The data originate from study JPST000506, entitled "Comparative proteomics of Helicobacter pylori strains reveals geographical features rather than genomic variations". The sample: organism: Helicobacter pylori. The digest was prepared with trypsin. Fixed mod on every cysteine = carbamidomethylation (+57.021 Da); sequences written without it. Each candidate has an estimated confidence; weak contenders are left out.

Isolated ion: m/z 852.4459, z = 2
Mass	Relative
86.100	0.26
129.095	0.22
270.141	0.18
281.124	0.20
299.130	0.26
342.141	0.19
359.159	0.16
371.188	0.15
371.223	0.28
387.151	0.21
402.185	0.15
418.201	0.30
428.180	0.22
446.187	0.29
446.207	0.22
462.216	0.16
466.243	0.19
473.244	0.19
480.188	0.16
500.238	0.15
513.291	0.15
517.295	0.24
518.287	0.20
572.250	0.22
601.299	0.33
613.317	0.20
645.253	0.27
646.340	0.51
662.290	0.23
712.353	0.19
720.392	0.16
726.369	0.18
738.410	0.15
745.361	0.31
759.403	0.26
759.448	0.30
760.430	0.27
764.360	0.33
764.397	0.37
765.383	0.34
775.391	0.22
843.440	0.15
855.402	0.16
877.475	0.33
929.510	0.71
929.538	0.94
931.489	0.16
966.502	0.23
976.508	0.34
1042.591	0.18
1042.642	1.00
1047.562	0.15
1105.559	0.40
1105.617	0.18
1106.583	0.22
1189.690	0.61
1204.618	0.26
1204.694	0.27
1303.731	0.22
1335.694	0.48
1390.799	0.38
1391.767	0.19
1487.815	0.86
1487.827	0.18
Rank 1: TDPSNFLGILEQEIK 0.99
Chemical formula: C76H122N18O26; Mass error: -0.3 ppm; Share of listed intensity explained: 28%; Residues whose order the peaks leave open: T1-D2, P3-S4, G8-L10, Q12-K15
Fragment assignments: 929.538 y8, 1487.815 y13, 1189.690 y10, 646.340 y5, 371.223 y3-H2O, 645.253 b6-NH3, 517.295 y4, 662.290 b6, 1303.731 y11, 446.207 int(PSNF), 387.151 int(EQE), 843.440 parent-H2O^2+, 500.238 int(LEQE), 513.291 y9-NH3^2+